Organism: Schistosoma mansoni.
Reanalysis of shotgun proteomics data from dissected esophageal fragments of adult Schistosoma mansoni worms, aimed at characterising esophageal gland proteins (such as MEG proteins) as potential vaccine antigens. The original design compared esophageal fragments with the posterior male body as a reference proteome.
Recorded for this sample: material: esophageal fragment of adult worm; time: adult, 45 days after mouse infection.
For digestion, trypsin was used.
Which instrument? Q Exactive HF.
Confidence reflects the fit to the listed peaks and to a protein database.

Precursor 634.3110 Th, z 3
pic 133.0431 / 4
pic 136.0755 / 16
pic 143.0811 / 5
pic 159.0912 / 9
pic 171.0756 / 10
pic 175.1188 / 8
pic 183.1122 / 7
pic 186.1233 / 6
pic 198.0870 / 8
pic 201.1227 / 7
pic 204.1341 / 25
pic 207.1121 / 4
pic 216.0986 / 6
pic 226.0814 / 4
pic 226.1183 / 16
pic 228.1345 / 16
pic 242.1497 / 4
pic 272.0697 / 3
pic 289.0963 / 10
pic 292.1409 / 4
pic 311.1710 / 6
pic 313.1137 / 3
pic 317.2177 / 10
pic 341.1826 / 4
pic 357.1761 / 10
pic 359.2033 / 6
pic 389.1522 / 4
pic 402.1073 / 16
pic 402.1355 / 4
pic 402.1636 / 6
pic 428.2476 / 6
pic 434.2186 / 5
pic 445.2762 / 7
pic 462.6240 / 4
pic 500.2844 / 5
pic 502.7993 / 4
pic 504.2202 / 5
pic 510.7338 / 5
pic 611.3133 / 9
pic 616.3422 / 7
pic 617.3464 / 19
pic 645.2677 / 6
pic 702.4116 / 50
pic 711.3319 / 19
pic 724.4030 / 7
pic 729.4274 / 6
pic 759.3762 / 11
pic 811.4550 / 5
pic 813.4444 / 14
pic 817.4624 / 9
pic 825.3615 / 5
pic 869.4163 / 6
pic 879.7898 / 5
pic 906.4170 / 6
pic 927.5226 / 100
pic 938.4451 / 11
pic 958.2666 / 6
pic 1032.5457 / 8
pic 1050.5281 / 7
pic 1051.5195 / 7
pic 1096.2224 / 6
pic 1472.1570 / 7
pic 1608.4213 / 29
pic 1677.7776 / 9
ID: LNEC[+57.0215]QSNQPQGSLQIGK
Match probability: 99%
Chemical formula: C77H129N25O29S
Monoisotopic mass: 1899.9109 Da
Precursor error: +0.2 ppm
Bonds covered: 8 of 16
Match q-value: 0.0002
Precursor neutral mass: 1899.911 Da
Order not shown by the fragments: L1-N2, C4-Q5, S6-Q8, P9-Q10, G11-L13, G16-K17
Peaks accounted for:
- immonium C(cam), 133.0431
- y2-18, 186.1233
- y2, 204.1341
- b2, 228.1345
- y3, 317.2177
- b3, 357.1761
- y4-17, 428.2476
- y4, 445.2762
- int(PQGSLQ), 611.3133
- b5, 645.2677
- y7, 702.4116
- y8-17, 813.4444
- y9, 927.5226